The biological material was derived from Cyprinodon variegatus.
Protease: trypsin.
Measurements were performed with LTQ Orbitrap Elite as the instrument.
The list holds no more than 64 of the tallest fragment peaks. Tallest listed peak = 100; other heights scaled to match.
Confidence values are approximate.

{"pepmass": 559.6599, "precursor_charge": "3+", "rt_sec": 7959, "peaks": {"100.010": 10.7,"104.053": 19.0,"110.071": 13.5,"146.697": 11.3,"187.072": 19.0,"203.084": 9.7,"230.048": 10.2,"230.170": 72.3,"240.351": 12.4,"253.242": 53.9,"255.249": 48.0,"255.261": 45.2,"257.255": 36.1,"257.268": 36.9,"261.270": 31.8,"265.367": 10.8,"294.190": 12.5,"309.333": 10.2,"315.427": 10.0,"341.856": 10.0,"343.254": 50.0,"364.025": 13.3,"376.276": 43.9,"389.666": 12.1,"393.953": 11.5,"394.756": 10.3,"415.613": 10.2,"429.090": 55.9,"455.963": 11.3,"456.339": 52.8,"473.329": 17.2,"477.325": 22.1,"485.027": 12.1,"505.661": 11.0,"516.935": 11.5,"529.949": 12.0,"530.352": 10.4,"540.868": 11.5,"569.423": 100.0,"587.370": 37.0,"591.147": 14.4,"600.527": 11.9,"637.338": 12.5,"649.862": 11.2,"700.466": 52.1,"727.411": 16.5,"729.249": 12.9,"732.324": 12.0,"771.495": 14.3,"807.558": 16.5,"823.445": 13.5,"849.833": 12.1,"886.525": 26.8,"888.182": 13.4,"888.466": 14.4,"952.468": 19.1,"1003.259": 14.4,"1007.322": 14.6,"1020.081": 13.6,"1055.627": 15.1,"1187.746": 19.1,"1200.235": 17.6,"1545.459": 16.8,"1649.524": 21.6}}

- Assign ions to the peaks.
  y1 +K(tmt) at 376.276, y2 +T at 477.325, b1 +(tmt)-L at 343.254, b2 +I at 456.339, b3 +L at 569.423, b4 +M at 700.466, b5 +A at 771.495, b6 +D at 886.525, y3-H2O at 530.352, y4-H2O at 587.370, y4-H2O++ at 294.190, y7-H2O at 888.466, Imm-M at 104.053, whole tag at 230.170

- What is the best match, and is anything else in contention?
  1. (tmt)-LILMADADGATK(tmt) (0.99)